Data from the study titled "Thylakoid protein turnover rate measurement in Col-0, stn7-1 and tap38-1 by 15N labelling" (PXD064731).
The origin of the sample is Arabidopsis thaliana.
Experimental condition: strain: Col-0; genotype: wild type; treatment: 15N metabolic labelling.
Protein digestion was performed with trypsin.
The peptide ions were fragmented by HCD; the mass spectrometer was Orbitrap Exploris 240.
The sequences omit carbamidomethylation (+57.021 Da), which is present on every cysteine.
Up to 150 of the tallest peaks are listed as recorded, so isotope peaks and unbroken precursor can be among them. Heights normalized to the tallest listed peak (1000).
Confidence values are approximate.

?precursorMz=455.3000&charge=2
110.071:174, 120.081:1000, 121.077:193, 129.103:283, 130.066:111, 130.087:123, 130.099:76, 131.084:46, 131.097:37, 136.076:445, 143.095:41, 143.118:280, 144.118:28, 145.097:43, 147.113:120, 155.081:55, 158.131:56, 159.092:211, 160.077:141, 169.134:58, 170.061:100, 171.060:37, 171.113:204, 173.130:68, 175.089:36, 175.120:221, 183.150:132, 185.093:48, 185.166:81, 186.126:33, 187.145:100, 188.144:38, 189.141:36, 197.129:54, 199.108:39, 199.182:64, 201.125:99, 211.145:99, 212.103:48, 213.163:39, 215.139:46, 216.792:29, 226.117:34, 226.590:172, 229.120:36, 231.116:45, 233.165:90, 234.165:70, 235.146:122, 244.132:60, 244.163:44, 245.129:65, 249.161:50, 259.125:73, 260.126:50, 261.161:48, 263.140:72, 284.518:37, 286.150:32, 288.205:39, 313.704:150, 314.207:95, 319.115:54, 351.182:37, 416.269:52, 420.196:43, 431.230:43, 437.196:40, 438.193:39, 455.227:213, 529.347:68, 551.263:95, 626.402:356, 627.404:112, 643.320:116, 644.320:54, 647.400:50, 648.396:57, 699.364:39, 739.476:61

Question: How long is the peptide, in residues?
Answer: Residue count: 8.

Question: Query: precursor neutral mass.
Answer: 908.585 Da, where the mass equals 2 times (m/z − 1.00728).

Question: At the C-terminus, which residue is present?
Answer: Residue: arginine (R).

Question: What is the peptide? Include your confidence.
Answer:
1. GILPLLQR: probable, 95%

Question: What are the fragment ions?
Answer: a2 at 143.118 | b2 at 171.113 | y1 at 175.120 | y2-NH3 at 286.150 | y5(2+) at 313.704 | y5(2+) iso1 at 314.207 | y3 at 416.269 | y4 at 529.347 | y5 at 626.402 | y5 iso1 at 627.404 | y6 at 739.476

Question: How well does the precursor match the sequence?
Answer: The theoretical m/z is 455.2976, which gives an error of +5.2 ppm.

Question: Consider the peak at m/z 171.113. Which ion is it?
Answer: Ion: b2. m/z: 171.113. Corresponds to the first 2 residues (GI), charge 1+.

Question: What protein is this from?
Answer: Probable beta-1,4-xylosyltransferase IRX10 (IRX10, Q9FZJ1), residues 169 to 176 (not unique: other genes encoding it, 2).